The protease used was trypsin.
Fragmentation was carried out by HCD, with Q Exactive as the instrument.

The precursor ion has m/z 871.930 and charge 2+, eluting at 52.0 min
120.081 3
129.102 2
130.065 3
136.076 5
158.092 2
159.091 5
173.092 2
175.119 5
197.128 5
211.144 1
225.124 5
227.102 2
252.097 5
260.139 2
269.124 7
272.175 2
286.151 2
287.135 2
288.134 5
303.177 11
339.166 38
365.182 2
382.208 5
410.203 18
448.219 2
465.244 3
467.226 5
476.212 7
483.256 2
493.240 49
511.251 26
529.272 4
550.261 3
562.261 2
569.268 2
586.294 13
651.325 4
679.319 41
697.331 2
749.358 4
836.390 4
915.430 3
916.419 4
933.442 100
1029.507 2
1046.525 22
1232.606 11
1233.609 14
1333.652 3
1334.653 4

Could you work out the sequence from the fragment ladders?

Precursor m/z = 871.930, charge = 2+, neutral mass = 1741.845 Da.

y series, C-terminal residue first, counted from water plus a proton (19.018):
y1 175.119: +156.101 = R
y2 303.177: +128.058 = Q
y4 529.272: +226.095 = a mass that would fit E + P
y5 586.294: +57.022 = G
y6 749.358: +163.064 = Y
y7 836.390: +87.032 = S
y8 933.442: +97.052 = P
y9 1046.525: +113.083 = L/I
y10 1232.606: +186.081 = W
y11 1333.652: +101.046 = T
Step from the last y ion to MH+: 409.20 = residues left unassigned

Beginning at a proton (1.007), read the b ions from the N-terminus:
b ion 225.124: +224.117 = residues left unassigned
b ion 339.166: +114.042 = N
b ion 410.203: +71.037 = A
b ion 511.251: +101.048 = T
b ion 697.331: +186.080 = W

Partial sequence: <gap 224.117>NATWLPSYG<gap 226.095>QR. Read L as L or I.

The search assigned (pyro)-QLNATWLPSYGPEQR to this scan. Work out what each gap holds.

224.117 Da is (pyro)-QL, whose residues add up to 224.116.
226.095 Da is PE, whose residues add up to 226.095.
The whole peptide comes to 1741.842 Da, against 1741.845 measured.

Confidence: secure, 99%
Peaks accounted for: 136.08 imm(Y); 158.09 y1-17; 159.09 imm(W); 173.09 int(AT); 175.12 y1; 197.13 a2; 211.14 int(LP); 225.12 b2; 227.10 int(PE); 260.14 int(TW-28); 269.12 int(NAT-18); 286.15 y2-17; 287.14 int(NAT); 288.13 int(TW); 303.18 y2; 339.17 b3; 382.21 a4; 410.20 b4; 467.23 y8^2; 483.26 a5; 493.24 b5-18; 511.25 b5; 529.27 y4; 569.27 y5-17; 586.29 y5; 679.32 b6-18; 697.33 b6; 749.36 y6; 836.39 y7; 915.43 y8-18; 916.42 y8-17; 933.44 y8; 1029.51 y9-17; 1046.53 y9; 1232.61 y10; 1233.61 y10 iso1; 1333.65 y11; 1334.65 y11 iso1